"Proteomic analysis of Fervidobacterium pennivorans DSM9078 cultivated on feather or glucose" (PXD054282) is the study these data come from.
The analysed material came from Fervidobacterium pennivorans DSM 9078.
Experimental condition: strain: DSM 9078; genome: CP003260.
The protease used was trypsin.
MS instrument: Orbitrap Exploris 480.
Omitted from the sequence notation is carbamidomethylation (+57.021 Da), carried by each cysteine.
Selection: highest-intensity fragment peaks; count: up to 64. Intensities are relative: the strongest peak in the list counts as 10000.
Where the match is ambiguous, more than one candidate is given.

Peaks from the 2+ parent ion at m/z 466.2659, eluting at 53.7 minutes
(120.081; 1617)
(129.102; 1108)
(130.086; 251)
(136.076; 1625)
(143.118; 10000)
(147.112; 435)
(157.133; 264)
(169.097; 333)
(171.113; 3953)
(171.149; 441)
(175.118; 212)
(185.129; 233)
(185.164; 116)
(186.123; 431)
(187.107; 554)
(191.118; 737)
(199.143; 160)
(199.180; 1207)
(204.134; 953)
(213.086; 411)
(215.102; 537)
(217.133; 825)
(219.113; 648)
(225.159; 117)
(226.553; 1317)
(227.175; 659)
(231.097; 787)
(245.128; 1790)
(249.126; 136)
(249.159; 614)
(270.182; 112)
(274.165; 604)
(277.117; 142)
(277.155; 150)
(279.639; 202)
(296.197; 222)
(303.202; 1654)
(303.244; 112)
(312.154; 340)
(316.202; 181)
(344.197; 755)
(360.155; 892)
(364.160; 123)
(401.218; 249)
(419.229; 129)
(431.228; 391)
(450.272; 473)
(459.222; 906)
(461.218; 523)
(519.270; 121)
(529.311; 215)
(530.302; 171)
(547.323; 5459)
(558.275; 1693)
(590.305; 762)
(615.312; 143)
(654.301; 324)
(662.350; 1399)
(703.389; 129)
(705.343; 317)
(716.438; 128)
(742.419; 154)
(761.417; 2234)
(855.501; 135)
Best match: AVVDPFVGK (99%)
Precursor mass error: -0.2 ppm
Intensity explained: 71%
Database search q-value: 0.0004
From protein: Elongation factor G (Ferpe_0029, H9U9J8)
Protein positions: 300-308
Species: Fervidobacterium pennivorans
Order not shown by the fragments: A1-V2
Marked peaks: immonium F 120.081, y_1-H2O+ 129.102, y_1-NH3+ 130.086, a_2+ 143.118, y_1+ 147.112, b_2+ 171.113, int(VV-CO) 171.149, y_2-H2O+ 186.123, y_2-NH3+ 187.107, int(VV) 199.143, y_2+ 204.134, int(DP) 213.086, int(VD) 215.102, int(PF-CO) 217.133, int(PF) 245.128, b_3+ 270.182, y_5++ 274.165, y_3+ 303.202, int(VDP) 312.154, int(PFV) 344.197, int(DPF) 360.155, int(PFVG) 401.218, y_4+ 450.272, int(VDPF) 459.222, y_5+ 547.323, y_6+ 662.350, y_7+ 761.417